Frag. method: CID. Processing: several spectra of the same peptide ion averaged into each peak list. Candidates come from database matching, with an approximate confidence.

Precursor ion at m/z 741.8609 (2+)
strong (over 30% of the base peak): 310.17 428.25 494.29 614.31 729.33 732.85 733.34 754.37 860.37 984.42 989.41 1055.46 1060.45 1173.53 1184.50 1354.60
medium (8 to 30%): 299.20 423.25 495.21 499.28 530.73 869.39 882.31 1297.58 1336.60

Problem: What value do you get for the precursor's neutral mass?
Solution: Computed: 1481.707 Da. Method: (m/z − 1.00728) × 2.

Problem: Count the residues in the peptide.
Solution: Number of residues: 13.

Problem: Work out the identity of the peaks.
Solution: {"310.17": "y2 +YK", "423.25": "y3 +L", "494.29": "y4 +A", "754.37": "y6 +ME", "869.39": "y7 +D", "984.42": "y8 +D", "1055.46": "y9 +A", "1184.50": "y10 +E", "1297.58": "y11 +I", "1354.60": "y12 +G", "299.20": "b3 +KGI", "428.25": "b4 +E", "499.28": "b5 +A", "614.31": "b6 +D", "729.33": "b7 +D", "860.37": "b8 +M", "989.41": "b9 +E", "495.21": "b9++", "1060.45": "b10 +A", "530.73": "b10++", "1173.53": "b11 +L", "1336.60": "b12 +Y", "732.85": "precursor-H2O++", "733.34": "precursor-NH3++"}

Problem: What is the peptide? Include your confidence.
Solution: {"KGIEADDMEALYK": 0.99}

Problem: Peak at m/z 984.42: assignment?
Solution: m/z 984.42 is labelled y8, which refers to the last 8 residues (DDMEALYK), charge 1+.

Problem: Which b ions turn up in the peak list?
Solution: b3, b4, b5, b6, b7, b8, b9, b10, b11 and b12.

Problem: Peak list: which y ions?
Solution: y2, y3, y4, y6, y7, y8, y9, y10, y11 and y12.